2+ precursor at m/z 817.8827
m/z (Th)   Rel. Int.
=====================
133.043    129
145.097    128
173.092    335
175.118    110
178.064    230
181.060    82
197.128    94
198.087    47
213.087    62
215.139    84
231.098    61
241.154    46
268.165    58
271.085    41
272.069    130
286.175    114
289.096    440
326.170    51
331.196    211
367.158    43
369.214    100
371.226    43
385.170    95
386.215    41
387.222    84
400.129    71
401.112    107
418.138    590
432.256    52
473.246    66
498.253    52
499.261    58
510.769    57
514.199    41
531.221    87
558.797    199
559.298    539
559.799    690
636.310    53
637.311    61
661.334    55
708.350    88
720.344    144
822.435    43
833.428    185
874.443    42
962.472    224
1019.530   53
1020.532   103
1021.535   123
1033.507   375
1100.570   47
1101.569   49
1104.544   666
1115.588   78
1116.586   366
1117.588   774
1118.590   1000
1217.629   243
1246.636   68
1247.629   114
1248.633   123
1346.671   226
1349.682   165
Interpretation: C[Carbamidomethyl]QEIAAELC[Carbamidomethyl]QSGLR (confidence 0.99)
Modified residues: carbamidomethylation on C1 and carbamidomethylation on C9
Chemical formula: C65H111N21O24S2
Calculated mass: 1633.7552 Da
Matched intensity: 35%
Bond coverage: 9 of 13
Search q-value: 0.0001
Protein's organism: Toxoplasma gondii
What each peak is: y1 +R at 175.118 | y4 +SGL at 432.256 | y6 +C[Carbamidomethyl]Q at 720.344 | y7 +L at 833.428 | y8 +E at 962.472 | y9 +A at 1033.507 | y10 +A at 1104.544 | y11 +I at 1217.629 | y12 +E at 1346.671 | b2 +C[Carbamidomethyl]Q at 289.096 | b3 +E at 418.138 | b4 +I at 531.221 | b2-H2O at 271.085 | b2-NH3 at 272.069 | b3-H2O at 400.129 | b3-NH3 at 401.112 | b4-NH3 at 514.199 | a1 at 133.043

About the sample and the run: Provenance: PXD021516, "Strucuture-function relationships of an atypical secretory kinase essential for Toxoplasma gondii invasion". Taxonomy: Toxoplasma gondii GT1. Protein digestion was performed with trypsin. Instrument of acquisition: Q Exactive Plus.